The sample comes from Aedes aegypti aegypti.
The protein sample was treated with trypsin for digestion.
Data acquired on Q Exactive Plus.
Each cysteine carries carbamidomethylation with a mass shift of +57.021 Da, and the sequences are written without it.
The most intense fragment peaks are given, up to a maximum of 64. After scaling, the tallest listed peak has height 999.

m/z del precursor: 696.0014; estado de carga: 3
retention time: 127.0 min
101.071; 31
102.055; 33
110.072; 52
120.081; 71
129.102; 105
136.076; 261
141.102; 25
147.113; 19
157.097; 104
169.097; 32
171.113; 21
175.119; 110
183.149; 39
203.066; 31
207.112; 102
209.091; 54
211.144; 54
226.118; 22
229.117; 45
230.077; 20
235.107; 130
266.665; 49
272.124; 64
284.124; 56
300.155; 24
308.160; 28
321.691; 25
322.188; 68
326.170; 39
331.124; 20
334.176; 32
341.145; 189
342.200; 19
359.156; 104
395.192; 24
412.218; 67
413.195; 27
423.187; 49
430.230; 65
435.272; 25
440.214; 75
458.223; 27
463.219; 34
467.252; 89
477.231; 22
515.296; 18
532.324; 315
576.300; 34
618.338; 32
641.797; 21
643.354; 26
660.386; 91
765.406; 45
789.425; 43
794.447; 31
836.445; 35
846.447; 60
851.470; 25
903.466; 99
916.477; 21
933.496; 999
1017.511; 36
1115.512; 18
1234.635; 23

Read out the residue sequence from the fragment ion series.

A precursor at m/z 696.0014 with charge 3+ means a neutral mass of 2084.982 Da.

y series, read from the C-terminus, starting from water plus a proton (19.018):
y1 175.119: +156.101 = R
y2 322.188: +147.069 = F
y3 435.272: +113.084 = L/I
y4 532.324: +97.052 = P
y5 660.386: +128.062 = Q
y6 789.425: +129.039 = E
y7 846.447: +57.022 = G
y8 903.466: +57.019 = G
y9 1017.511: +114.045 = N
Gap from the last y ion to MH+: 1068.48 = an unresolved gap

b series, N-terminal residue first, counted from a proton (1.007):
b2 235.107: +234.100 = maybe A + Y, or F + S, or H + P; order not shown
b3 334.176: +99.069 = V
b4 463.219: +129.043 = E
b5 576.300: +113.081 = L/I

b 576.300 plus y 1017.511 differs from the neutral mass plus two protons by 493.19 = an unresolved gap

The steps fix <gap 234.100>VEL<gap 493.19>NGGEQPLFR, where a mass stands for residues that they leave open. Any L could be I.

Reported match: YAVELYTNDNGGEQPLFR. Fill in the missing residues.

Gap 234.100 -> YA (234.100)
Gap 493.19 -> YTND (493.181)
Calculated mass 2084.980 Da; observed 2084.982 Da.

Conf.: 99%
Fragment ions: imm Q 101.071; imm E 102.055; imm F 120.081; imm Y 136.076; y_1 175.119; a_2 207.112; b_2 235.107; y_4^2 266.665; internal AVE 300.155; y_2 322.188; internal TND 331.124; b_3 334.176; internal VEL 342.200; y_3 435.272; b_4 463.219; y_4-17 515.296; y_4 532.324; b_5 576.300; y_5-17 643.354; y_5 660.386; y_6 789.425; y_7 846.447; y_8 903.466; y_9 1017.511; y_10-17 1115.512
Likely co-fragmented peptide: GVDSVPAFACLVR/2 at m/z 695.86, with b_2 157.097; b_3 272.124; b_4 359.156; b_5 458.223; y_5 618.338; y_6 765.406; y_7 836.445; y_8 933.496